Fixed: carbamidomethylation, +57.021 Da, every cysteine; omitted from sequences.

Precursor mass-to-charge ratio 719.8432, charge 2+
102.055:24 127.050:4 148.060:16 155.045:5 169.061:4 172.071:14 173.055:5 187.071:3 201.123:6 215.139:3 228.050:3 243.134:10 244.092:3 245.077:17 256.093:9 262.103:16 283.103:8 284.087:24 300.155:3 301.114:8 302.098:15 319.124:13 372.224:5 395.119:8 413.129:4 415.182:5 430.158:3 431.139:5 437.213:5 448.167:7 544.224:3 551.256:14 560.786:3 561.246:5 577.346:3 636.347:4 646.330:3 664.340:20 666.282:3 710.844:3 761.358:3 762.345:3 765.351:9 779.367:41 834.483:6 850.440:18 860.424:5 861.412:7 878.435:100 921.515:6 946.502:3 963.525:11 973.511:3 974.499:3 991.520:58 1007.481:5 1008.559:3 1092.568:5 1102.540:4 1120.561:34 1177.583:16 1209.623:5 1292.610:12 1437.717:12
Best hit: no confident match
Neutral mass: 1437.672 Da

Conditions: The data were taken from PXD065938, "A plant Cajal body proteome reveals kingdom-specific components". The sample comes from Nicotiana benthamiana. Sample conditions: material: leaf nuclear fractions and isolated Cajal bodies; extract: fluorescence-activated sorted nuclei and particles, crosslink reversed; method: label-free, Orbitrap Exploris 480, top20 HCD; pooled peak list. Protein digestion was performed with trypsin. Fragment m/z values are singly charged equivalents where a charge could be assigned, and as recorded otherwise.